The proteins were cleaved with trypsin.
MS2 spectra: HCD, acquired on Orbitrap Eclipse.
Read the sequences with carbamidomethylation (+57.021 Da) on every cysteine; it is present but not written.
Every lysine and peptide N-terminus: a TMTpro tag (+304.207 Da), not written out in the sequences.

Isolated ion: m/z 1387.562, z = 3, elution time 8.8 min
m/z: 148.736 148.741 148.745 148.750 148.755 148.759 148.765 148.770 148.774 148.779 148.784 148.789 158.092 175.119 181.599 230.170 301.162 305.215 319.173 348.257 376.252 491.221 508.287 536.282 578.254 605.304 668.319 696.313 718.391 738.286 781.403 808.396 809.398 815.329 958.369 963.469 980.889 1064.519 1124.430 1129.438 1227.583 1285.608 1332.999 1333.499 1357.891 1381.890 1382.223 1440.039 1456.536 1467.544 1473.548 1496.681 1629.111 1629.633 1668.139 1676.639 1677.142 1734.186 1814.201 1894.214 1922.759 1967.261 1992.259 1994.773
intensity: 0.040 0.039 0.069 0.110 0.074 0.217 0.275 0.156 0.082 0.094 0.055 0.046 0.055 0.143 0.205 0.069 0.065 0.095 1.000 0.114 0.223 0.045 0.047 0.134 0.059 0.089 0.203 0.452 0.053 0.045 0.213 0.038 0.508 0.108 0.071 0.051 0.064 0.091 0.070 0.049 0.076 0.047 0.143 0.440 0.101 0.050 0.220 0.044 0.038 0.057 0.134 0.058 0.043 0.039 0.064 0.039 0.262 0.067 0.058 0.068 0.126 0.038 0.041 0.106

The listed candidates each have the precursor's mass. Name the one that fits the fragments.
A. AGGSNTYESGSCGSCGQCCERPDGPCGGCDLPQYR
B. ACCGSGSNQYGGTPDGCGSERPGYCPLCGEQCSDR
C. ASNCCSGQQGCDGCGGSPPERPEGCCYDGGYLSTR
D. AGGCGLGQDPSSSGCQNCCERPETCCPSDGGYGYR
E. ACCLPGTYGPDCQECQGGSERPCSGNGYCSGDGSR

ACCLPGTYGPDCQECQGGSERPCSGNGYCSGDGSR (E). Matched b and y ion counts: 2 for A, 5 for B, 3 for C, 2 for D and 21 for E.

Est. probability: 0.99
Peak annotations: 158.092 is y1-NH3, 175.119 is y1, 301.162 is y3-H2O, 305.215 is intact tag, 319.173 is y3, 348.257 is a1, 376.252 is b1, 491.221 is y5, 508.287 is a2, 536.282 is b2, 578.254 is y6, 668.319 is a3, 696.313 is b3, 738.286 is y7, 781.403 is a4, 809.398 is b4, 815.329 is y15++, 958.369 is y9, 963.469 is b6, 1064.519 is b7, 1124.430 is y21++, 1129.438 is y11, 1227.583 is b8, 1332.999 is y24++, 1333.499 is y24++ M+1, 1381.890 is prec-NH3+++, 1382.223 is prec-NH3+++ M+1, 1467.544 is y27++, 1473.548 is y14, 1496.681 is b11, 1668.139 is y31-NH3++, 1676.639 is y31++